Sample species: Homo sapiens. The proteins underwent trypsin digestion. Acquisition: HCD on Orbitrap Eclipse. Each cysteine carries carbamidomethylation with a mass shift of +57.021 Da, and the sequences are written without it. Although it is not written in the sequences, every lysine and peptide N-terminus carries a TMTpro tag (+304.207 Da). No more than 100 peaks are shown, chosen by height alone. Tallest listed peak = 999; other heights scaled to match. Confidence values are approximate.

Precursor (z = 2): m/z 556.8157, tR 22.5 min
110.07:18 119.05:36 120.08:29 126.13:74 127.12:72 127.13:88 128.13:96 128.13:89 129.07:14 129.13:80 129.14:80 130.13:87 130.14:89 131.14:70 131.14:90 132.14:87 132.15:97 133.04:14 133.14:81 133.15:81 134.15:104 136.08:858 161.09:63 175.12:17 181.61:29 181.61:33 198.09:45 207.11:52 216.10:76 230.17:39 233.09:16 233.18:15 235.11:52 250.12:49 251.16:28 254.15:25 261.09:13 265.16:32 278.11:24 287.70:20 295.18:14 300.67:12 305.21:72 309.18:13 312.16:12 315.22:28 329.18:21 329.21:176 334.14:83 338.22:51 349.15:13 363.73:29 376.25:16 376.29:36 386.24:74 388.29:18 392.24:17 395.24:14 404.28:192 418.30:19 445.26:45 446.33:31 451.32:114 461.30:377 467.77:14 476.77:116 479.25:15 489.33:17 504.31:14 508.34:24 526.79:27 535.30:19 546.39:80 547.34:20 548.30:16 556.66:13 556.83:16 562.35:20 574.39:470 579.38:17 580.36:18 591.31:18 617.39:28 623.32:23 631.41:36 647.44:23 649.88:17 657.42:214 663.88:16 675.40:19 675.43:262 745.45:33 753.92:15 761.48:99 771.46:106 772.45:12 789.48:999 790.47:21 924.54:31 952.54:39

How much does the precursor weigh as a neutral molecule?
1111.617 Da, the result of (m/z minus 1.00728) times 2.

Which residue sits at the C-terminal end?
A, alanine.

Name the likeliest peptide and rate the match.
VGLTNYAA
Reliability: secure

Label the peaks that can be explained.
789.48 (b5), 136.08 (imm. Y), 574.39 (b3), 461.30 (b2), 675.43 (b4), 657.42 (b4-H2O), 404.28 (b1), 771.46 (b5-H2O), 134.15 (reporter), 761.48 (a5), 132.15 (reporter), 128.13 (reporter), 131.14 (reporter), 130.14 (reporter), 128.13 (reporter), 127.13 (reporter), 132.14 (reporter), 130.13 (reporter), 133.15 (reporter), 133.14 (reporter), 546.39 (a3), 129.13 (reporter), 129.14 (reporter), 216.10 (TN internal), 126.13 (reporter), 127.12 (reporter), 305.21 (intact tag), 131.14 (reporter), 161.09 (y2), 235.11 (YA internal), 207.11 (YA-CO internal), 250.12 (NY-CO internal), 198.09 (TN-H2O internal), 952.54 (b6), 376.29 (a1), 924.54 (a6), 278.11 (NY internal), 647.44 (a4), 548.30 (parent-NH3(2+)), 349.15 (NYA internal), 772.45 (b5-NH3)

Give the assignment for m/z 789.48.
That peak, m/z 789.48, is b5: the first 5 residues (VGLTN), charge 1+.

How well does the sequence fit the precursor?
Error -2.7 ppm vs. calculated m/z 556.8172.